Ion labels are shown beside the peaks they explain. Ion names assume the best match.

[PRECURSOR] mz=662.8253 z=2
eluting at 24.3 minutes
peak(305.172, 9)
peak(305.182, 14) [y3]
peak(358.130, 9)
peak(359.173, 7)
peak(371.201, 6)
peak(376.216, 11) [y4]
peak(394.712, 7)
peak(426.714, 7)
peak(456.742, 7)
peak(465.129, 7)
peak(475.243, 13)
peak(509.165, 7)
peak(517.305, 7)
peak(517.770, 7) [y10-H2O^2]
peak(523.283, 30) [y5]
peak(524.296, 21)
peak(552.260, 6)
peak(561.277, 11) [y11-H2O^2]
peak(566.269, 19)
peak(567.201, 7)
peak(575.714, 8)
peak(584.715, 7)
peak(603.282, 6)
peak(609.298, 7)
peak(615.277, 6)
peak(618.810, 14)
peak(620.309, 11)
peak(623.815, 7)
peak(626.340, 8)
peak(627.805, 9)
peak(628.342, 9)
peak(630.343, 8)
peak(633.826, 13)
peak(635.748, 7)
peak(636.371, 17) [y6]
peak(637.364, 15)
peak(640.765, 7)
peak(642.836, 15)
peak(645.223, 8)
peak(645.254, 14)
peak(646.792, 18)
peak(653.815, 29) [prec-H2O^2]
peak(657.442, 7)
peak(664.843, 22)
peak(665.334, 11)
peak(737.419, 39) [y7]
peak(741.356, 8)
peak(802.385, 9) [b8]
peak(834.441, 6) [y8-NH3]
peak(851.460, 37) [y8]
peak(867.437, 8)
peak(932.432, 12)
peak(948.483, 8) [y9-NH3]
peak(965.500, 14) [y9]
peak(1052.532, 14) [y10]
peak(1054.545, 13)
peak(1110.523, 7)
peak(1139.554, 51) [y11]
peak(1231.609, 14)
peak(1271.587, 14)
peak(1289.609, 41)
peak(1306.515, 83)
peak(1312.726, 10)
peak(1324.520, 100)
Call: ANSSNNTLFASAK
Confidence: very strong
Elemental formula: C55H89N17O21
Explained intensity: 30%
Bonds covered: 9 of 12
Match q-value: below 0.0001
Protein match: Chitooligosaccharide deacetylase (CCNA_01180, A0A0H3C7H9)
Organism: Caulobacter vibrioides

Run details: The biological material was derived from Caulobacter vibrioides NA1000. Sample conditions: strain: NA1000; medium: PYE. The proteins underwent trypsin digestion. The experiment used timsTOF Pro as its mass spectrometer.